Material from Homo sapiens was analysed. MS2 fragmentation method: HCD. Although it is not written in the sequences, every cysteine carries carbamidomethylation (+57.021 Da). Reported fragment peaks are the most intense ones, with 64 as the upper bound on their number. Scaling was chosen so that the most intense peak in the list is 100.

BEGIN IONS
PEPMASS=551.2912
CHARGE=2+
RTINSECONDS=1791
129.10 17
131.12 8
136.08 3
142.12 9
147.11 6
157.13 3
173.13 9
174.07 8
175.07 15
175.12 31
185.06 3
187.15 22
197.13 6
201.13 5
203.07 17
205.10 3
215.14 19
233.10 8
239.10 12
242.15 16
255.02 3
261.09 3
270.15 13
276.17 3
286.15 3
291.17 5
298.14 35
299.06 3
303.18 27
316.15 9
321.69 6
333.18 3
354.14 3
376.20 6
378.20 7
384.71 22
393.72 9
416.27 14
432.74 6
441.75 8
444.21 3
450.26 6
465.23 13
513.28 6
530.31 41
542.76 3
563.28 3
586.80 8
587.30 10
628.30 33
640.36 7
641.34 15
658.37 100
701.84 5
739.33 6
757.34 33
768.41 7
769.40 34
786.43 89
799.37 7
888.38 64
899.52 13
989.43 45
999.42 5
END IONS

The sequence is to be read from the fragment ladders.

In neutral form, the 2+ precursor at m/z 551.2912 has a mass of 1100.568 Da.

With water plus a proton (19.018) as the starting point, the y ladder from the C-terminus reads:
y1 175.12: +156.10 = R
y2 303.18: +128.06 = Q
y3 416.27: +113.09 = L/I
y4 530.31: +114.04 = N
y5 658.37: +128.06 = Q
y6 786.43: +128.06 = Q
y7 899.52: +113.09 = L/I
Taking the last y ion from MH+ leaves 202.06 = a gap that could be D + S

Start at 1.007 (a proton) and follow the b series from the N-terminus:
b2 203.07: +202.06 = a gap that could be A + M, or D + S
b3 316.15: +113.08 = L/I
b4 444.21: +128.06 = Q

Result: <202.06>LQQNLQR, incomplete where a mass is shown. Mass does not tell L from I, so L stands for either.

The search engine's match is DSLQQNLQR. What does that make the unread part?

202.06: DS, 202.059 by calculation
Its calculated mass is 1100.557 Da, and the precursor gives 1100.568.

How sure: confident
Ions assigned: SL-CO internal 173.13, a2 175.07, y1 175.12, b2-H2O 185.06, SL internal 201.13, b2 203.07, LQ internal 242.15, y2-NH3 286.15, b3-H2O 298.14, y2 303.18, b3 316.15, y6++ 393.72, y3 416.27, y7-NH3++ 441.75, b4 444.21, y7++ 450.26, y4-NH3 513.28, y4 530.31, y5-NH3 641.34, y5 658.37, y6-NH3 769.40, y6 786.43, y7 899.52